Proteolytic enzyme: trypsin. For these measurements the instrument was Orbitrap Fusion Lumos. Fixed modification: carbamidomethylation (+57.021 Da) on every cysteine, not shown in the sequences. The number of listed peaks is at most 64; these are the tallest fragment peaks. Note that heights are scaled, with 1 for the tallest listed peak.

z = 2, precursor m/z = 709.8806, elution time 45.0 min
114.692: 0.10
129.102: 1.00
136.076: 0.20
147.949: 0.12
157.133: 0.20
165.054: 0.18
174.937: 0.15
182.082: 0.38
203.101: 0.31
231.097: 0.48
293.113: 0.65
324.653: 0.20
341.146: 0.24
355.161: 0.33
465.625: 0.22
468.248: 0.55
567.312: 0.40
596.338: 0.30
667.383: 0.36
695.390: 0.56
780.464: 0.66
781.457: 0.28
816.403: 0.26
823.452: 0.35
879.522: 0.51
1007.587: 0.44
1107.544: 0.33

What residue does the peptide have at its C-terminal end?
The residue is tyrosine (Y).

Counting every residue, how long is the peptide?
Residue count: 13.

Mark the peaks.
182.08 is y1 +Y, 596.34 is b6, 667.38 is b7 +A, 780.46 is b8 +L, 879.52 is b9 +V, 1007.59 is b10 +Q, 293.11 is y2-H2O, 157.13 is a2, 355.16 is internal PGEA, 468.25 is internal PGEAL, 567.31 is internal PGEALV, 136.08 is Y immonium

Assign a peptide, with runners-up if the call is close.
ALKPGEALVQTEY, 0.99

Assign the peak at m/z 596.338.
m/z 596.338, ion b6, the first 6 residues (ALKPGE), charge 1+.

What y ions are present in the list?
y1.